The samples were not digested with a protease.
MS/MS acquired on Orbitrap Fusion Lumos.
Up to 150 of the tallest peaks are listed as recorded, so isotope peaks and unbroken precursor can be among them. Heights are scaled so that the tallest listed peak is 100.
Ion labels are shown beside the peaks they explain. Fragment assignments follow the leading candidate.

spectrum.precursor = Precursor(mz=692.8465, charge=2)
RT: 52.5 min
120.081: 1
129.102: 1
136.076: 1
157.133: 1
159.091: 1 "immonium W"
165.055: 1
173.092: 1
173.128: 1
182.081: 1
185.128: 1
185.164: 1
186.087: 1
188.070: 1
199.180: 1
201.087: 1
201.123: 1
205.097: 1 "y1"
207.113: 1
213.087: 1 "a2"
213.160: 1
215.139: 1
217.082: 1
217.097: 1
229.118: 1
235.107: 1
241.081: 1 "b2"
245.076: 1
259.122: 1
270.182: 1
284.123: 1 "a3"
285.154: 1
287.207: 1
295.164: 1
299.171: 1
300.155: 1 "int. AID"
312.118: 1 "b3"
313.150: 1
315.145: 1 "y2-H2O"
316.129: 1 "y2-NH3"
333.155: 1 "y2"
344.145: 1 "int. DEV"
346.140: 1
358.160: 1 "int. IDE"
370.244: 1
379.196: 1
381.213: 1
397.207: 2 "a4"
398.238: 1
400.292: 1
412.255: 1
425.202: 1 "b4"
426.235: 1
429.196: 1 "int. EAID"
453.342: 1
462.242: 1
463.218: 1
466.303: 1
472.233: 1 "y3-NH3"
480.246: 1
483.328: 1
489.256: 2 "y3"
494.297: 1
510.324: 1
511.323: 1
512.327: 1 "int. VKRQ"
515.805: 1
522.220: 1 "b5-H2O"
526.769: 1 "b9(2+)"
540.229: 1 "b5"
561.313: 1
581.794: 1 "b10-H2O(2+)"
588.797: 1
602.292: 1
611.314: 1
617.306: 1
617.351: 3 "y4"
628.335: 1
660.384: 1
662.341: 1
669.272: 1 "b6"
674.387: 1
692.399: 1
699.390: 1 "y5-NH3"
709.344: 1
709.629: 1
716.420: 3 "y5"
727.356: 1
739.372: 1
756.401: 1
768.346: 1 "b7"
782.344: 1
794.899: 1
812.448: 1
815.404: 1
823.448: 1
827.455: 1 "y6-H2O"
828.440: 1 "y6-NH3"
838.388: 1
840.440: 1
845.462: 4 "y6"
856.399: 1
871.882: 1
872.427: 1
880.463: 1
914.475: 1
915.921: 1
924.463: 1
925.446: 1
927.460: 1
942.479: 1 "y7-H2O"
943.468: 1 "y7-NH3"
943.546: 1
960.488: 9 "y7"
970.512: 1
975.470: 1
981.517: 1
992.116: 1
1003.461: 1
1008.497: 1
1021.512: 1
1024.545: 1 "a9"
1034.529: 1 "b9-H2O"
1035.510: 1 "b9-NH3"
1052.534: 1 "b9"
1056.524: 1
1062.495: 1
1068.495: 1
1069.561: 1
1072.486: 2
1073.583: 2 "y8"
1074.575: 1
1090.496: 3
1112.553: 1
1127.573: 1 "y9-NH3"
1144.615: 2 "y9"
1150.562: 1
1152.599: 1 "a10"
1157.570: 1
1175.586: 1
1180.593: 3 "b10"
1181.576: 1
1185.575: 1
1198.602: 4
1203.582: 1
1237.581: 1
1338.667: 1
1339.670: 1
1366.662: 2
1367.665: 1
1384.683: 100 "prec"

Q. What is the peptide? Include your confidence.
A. [-17.0265]-QEAIDEVKRQW, 0.99

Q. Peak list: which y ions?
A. y1, y2, y3, y4, y5, y6, y7, y8 and y9.

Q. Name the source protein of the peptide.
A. Rab GTPase-binding effector protein 1 (RABEP1, Q15276), residues 100 to 110.

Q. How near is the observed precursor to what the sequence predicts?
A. Calculated m/z 692.8464 implies an error of +0.1 ppm.

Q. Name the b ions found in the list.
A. b2, b3, b4, b5, b6, b7, b9 and b10.